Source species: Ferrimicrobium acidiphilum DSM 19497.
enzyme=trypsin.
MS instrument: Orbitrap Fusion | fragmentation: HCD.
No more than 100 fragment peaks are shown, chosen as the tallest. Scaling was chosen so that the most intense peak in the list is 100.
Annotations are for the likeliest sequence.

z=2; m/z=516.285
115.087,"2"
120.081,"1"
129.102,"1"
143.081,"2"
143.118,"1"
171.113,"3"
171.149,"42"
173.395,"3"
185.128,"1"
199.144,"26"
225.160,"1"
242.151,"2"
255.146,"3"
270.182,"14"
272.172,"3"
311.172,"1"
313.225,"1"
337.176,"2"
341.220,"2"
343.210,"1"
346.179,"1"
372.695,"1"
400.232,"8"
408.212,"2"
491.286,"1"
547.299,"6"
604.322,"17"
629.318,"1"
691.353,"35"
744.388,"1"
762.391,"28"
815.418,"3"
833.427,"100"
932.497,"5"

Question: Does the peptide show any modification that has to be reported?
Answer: No modifications to list.

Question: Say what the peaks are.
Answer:
  272.172 y2
  343.210 y3
  400.232 y4
  547.299 y5
  604.322 y6
  691.353 y7
  346.179 y7²⁺
  762.391 y8
  833.427 y9
  932.497 y10
  199.144 b2
  270.182 b3
  341.220 b4
  255.146 y2-NH3
  337.176 y7-H2O²⁺
  372.695 y8-H2O²⁺
  815.418 y9-H2O
  408.212 y9-H2O²⁺
  171.149 a2
  313.225 a4
  115.087 AA-CO internal
  143.081 AA internal
  143.118 VA-CO internal
  171.113 VA internal
  242.151 VAA internal
  120.081 immonium F

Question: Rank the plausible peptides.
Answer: VVAASGFGAPR
Certainty: 0.99
Other contenders: n/a

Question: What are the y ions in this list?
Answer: y2, y3, y4, y5, y6, y7, y8, y9 and y10.